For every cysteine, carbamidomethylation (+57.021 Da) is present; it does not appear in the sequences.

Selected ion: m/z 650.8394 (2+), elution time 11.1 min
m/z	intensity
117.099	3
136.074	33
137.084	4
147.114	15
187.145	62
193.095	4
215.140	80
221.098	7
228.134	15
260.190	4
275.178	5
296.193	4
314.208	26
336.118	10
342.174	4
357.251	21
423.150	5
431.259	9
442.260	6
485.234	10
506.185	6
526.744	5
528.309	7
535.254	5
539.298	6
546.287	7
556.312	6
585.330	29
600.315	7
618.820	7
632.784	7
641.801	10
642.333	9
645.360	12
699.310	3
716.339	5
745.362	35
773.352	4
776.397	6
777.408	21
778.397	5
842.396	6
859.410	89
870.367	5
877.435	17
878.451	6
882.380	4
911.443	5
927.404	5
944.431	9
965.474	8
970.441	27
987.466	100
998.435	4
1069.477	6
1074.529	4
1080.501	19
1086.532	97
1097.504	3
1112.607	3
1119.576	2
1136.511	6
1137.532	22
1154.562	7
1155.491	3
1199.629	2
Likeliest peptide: TLVQNCGGNPIK
Assignment confidence: very high
Runners-up: none found
Formula: C54H93N17O18S
Monoisotopic mass: 1299.6605 Da
Precursor error: +2.9 ppm
Share of listed intensity explained: 72%
Cleavages seen: 9 of 11
Measured neutral mass: 1299.664 Da
Order taken from the database: G8-N9, P10-I11
Explained peaks: 147.114 -> y1 | 357.251 -> y3 | 528.309 -> y5 | 585.330 -> y6 | 745.362 -> y7 | 859.410 -> y8 | 987.466 -> y9 | 1086.532 -> y10 | 1199.629 -> y11 | 600.315 -> y11++ | 215.140 -> b2 | 314.208 -> b3 | 442.260 -> b4 | 556.312 -> b5 | 716.339 -> b6 | 773.352 -> b7 | 944.431 -> b9 | 1154.562 -> b11 | 842.396 -> y8-NH3 | 970.441 -> y9-NH3 | 535.254 -> y10-NH3++ | 296.193 -> b3-H2O | 699.310 -> b6-NH3 | 927.404 -> b9-NH3 | 1137.532 -> b11-NH3 | 187.145 -> a2 | 642.333 -> precursor-NH3++ | 228.134 -> int. VQ | 342.174 -> int. VQN
Likely interfering peptide: YGDSTMVDGVQK, charge 2, m/z 650.30; its peaks: 336.118 -> b3 | 423.150 -> b4 | 431.259 -> y4 | 546.287 -> y5 | 645.360 -> y6 | 776.397 -> y7

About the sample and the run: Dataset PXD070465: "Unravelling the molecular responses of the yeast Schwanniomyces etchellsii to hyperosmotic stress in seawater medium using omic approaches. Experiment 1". Recorded for this sample: organism: Schwanniomyces etchellsii; strain: CECT 11406; material: yeast cells. Peptides were produced with trypsin as the protease. These spectra were measured on TripleTOF 6600+.